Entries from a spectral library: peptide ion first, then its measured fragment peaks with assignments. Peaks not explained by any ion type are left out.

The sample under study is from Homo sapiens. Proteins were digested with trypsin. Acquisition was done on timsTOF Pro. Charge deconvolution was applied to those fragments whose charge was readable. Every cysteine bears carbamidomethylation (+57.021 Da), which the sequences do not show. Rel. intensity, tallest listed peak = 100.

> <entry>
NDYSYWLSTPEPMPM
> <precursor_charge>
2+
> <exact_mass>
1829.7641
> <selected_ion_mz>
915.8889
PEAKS
	247.109 40 [y2]
	393.138 26 [b3]
	437.179 17 [int(SYW)]
	455.197 9 [int(PEPM)]
	462.160 43 [b4-H2O]
	475.202 60 [y4]
	480.174 14 [b4]
	625.232 17 [b5-H2O]
	701.301 100 [y6]
	802.347 71 [y7]
	829.319 72 [b6]
	889.380 23 [y8]
	942.399 57 [b7]
	1002.464 46 [y9]
	1029.439 17 [b8]
	1112.467 31 [b9-H2O]
	1130.460 11 [b9]
	1188.548 17 [y10]
Estimated probability: 0.99

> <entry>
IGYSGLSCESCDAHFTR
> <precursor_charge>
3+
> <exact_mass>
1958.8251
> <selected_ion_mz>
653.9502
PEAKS
	316.161 5 [b3-H2O]
	403.195 8 [b4-H2O]
	421.209 8 [b4]
	631.325 24 [y5]
	648.276 6 [parent-NH3^3]
	676.261 6 [y11-H2O^2]
	733.304 4 [y12-NH3^2]
	915.355 6 [y16-NH3^2]
	993.411 4 [y8]
	1282.509 12 [y10]
	1369.532 100 [y11]
	1482.624 9 [y12]
	1626.670 75 [y14]
	1789.724 17 [y15]
	1846.755 82 [y16]
Estimated probability: 0.99

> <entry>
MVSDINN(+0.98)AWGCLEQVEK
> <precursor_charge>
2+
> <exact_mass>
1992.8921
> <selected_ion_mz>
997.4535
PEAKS
	258.143 3 [y2-H2O]
	316.149 3 [int(SDI)]
	318.147 4 [b3]
	375.220 10 [y3]
	415.164 7 [b4-H2O]
	415.217 3 [int(VSDI)]
	433.174 42 [b4]
	470.259 2 [int(LEQV)]
	486.255 3 [y4-NH3]
	503.283 14 [y4]
	518.263 23 [a5]
	546.258 31 [b5]
	614.311 2 [y5-H2O]
	632.326 20 [y5]
	745.410 11 [y6]
	757.319 3 [b7-H2O]
	775.332 12 [b7]
	828.353 3 [b8-H2O]
	829.346 6 [b8-NH3]
	838.888 2 [y14^2]
	846.368 18 [b8]
	905.443 10 [y7]
	962.464 68 [y8]
	1014.427 6 [b9-H2O]
	1032.450 9 [b9]
	1148.544 32 [y9]
	1219.580 21 [y10]
	1334.621 7 [y11]
	1431.625 3 [y12-NH3]
	1448.653 35 [y12]
	1561.733 16 [y13]
	1602.671 4 [b14-NH3]
	1746.769 9 [y15-NH3]
	1763.798 24 [y15]
	1862.870 3 [y16]
	1993.906 100 [parent]
Estimated probability: 0.95